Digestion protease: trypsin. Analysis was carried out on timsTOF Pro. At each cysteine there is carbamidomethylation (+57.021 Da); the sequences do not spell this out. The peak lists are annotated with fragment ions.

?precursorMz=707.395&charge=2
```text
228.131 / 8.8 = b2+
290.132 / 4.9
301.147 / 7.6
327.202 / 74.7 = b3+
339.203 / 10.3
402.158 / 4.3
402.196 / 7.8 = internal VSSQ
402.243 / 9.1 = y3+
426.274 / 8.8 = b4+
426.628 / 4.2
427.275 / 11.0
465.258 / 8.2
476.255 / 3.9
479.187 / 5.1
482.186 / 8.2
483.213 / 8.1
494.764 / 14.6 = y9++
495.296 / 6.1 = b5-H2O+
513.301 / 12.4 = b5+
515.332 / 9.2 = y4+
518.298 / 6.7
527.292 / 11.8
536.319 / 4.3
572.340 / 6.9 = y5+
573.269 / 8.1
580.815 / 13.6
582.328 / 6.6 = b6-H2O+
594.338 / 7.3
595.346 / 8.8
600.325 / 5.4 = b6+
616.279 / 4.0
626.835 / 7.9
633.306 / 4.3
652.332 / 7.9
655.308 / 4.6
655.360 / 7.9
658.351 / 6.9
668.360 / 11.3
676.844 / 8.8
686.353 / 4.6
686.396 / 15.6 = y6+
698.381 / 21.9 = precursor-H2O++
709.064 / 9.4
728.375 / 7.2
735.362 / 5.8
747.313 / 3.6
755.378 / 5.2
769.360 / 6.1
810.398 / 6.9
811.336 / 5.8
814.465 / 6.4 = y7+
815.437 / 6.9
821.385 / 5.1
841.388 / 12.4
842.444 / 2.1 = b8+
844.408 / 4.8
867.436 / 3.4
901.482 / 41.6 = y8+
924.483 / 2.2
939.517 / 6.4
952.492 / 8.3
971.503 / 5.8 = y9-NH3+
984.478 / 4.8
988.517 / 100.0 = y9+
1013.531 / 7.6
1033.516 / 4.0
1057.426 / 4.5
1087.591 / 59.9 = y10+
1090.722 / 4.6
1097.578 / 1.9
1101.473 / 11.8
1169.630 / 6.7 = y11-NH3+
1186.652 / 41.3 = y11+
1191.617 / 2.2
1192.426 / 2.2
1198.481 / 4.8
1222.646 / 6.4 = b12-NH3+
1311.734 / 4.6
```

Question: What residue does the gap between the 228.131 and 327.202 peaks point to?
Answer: Gap 99.071: valine (V), residue mass 99.068.

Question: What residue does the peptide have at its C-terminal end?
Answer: R (arginine).

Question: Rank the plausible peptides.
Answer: NLVVSSQNGIQVR (prob. 99%)

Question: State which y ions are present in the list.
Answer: y3, y4, y5, y6, y7, y8, y9, y10 and y11.

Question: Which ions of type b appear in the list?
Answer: b2, b3, b4, b5, b6 and b8.